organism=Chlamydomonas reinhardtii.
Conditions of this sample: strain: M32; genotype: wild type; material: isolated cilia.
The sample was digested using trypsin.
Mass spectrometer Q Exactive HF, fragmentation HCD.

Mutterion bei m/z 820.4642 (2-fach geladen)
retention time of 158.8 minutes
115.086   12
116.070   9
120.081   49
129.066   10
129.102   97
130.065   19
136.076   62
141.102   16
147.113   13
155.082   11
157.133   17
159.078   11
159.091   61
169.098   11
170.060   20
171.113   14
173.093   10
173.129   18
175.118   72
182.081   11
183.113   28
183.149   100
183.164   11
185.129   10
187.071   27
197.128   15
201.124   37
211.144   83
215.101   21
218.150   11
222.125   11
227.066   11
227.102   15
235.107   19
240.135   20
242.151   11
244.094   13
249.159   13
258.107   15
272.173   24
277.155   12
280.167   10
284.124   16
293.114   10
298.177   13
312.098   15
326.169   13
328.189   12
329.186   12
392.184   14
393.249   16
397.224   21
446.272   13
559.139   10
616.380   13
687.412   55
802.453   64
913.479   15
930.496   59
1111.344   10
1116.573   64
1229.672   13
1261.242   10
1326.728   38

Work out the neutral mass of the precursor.
Using (m/z − 1.00728) × 2, the mass is 1638.914 Da.

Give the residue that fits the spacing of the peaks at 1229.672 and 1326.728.
The interval measures 97.056 and matches proline (P), residue mass 97.053.

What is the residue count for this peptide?
Its length is 15 residues.

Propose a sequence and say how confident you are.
{"LSLPLWQDAAVATVR": 0.99}

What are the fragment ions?
* 175.118 = y1
* 1116.573 = y10
* 802.453 = y8
* 159.091 = immonium W
* 930.496 = y9
* 687.412 = y7
* 1326.728 = y12
* 201.124 = b2
* 183.113 = b2-H2O
* 397.224 = PLW internal
* 173.129 = a2
* 393.249 = b4-H2O
* 913.479 = y9-NH3
* 258.107 = DAA internal
* 1229.672 = y11
* 446.272 = y4
* 616.380 = y6
* 298.177 = SLP internal
* 242.151 = AAV internal
* 280.167 = SLP-H2O internal

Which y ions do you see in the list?
y1, y4, y6, y7, y8, y9, y10, y11 and y12.

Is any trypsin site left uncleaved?
There are none.